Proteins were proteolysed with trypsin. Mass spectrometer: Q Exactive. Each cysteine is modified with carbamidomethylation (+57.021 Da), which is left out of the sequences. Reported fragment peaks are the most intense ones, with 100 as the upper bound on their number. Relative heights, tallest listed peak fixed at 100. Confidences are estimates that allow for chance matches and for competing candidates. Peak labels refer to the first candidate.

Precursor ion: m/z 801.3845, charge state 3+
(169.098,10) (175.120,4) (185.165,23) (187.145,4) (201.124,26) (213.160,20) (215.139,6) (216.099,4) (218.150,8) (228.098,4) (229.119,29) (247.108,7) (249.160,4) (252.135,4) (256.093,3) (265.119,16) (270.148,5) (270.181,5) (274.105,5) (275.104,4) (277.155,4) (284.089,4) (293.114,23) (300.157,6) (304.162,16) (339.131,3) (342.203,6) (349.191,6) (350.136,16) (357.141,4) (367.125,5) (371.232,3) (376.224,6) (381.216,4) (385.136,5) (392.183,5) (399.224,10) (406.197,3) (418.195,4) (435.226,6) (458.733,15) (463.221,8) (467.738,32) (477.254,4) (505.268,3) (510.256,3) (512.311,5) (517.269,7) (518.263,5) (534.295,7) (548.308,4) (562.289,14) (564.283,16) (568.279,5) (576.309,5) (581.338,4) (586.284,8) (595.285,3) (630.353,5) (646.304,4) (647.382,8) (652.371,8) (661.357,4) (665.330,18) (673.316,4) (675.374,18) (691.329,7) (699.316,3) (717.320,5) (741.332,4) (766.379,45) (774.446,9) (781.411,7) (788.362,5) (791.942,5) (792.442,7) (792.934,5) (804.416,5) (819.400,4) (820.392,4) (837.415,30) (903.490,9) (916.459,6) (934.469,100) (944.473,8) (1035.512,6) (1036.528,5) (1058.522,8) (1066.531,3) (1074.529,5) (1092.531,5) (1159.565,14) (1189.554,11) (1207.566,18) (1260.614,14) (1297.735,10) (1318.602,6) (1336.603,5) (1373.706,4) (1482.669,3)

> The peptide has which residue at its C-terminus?
The residue is lysine (K).

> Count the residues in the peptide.
Number of residues: 22.

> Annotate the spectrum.
934.469 [y9] | 766.379 [y7] | 467.738 [y9^2] | 837.415 [y8] | 229.119 [int VE] | 201.124 [y2-NH3] | 185.165 [a2] | 293.114 [int YE] | 213.160 [b2] | 665.330 [y6] | 675.374 [b6] | 1207.566 [y12] | 350.136 [int YEG] | 564.283 [y5] | 265.119 [int YE-CO] | 458.733 [y9-H2O^2] | 562.289 [b5] | 1189.554 [y12-H2O] | 169.098 [int PA] | 399.224 [int EGLV] | 903.490 [b8] | 774.446 [b7] | 647.382 [a6] | 586.284 [int PATTSQ] | 463.221 [int LYEG] | 218.150 [y2] | 534.295 [a5] | 916.459 [y9-H2O] | 300.157 [int EGL] | 349.191 [y3] | 376.224 [b3] | 1318.602 [y13-H2O] | 342.203 [int LVE] | 1035.512 [y10] | 270.181 [int GLV] | 1074.529 [y11-H2O] | 1336.603 [y13] | 518.263 [y10^2] | 274.105 [int DGT] | 392.183 [int VEY] | 1092.531 [y11] | 477.254 [y4] | 216.099 [int SQ] | 275.104 [int YE-H2O] | 741.332 [y14-H2O^2] | 418.195 [int TTSQ] | 277.155 [int LY] | 249.160 [int LY-CO] | 819.400 [y8-H2O] | 820.392 [y8-NH3] | 595.285 [y12-H2O^2] | 505.268 [b4] | 256.093 [int DGT-H2O] | 406.197 [int LYE]

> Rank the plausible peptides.
- VLYEGLVEYEDGTPATTSQMAK (high, 99%)

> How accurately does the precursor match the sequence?
Calculation gives m/z 801.3859, hence an error of -1.8 ppm.